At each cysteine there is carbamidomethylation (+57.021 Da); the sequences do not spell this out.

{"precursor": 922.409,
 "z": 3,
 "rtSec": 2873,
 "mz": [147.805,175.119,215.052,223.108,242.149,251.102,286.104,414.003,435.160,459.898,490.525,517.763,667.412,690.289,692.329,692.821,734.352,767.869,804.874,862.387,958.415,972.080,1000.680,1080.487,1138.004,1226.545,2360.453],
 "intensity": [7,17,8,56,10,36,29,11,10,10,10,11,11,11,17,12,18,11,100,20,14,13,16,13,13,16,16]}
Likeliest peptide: SYIQNTYGDDPERYAEECATLNR
Confidence in the match: 0.90
Elemental formula: C116H173N33O44S; Calculated mass: 2764.2035 Da; Bonds covered: 5 of 22; From protein: BRO domain-containing protein 1 (MMYC01_205249, A0A175W0A9); Taxon: Madurella mycetomatis; Measured neutral mass: 2764.205 Da; Order not shown by the fragments: S1-Y2, I3-D9, P11-R13, Y14-N22
Assigned peaks: y1+ = 175.12, a2+ = 223.11, int. IQ = 242.15, b2+ = 251.10, y13++ = 804.87, y14++ = 862.39, y10+ = 1226.55

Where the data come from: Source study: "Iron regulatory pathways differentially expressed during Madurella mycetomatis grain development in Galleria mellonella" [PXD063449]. The sample was obtained from Madurella mycetomatis. The sample: strain: MM55; material: mycelia; treatment: iron limitation; time: 7 days; medium: iron-deplete yeast nitrogen base with glucose and glutamine, pH 6.5; extract: SDS lysate, FASP tryptic digest. Proteolysis was carried out with trypsin. Acquisition details: instrument Q Exactive, fragmentation HCD.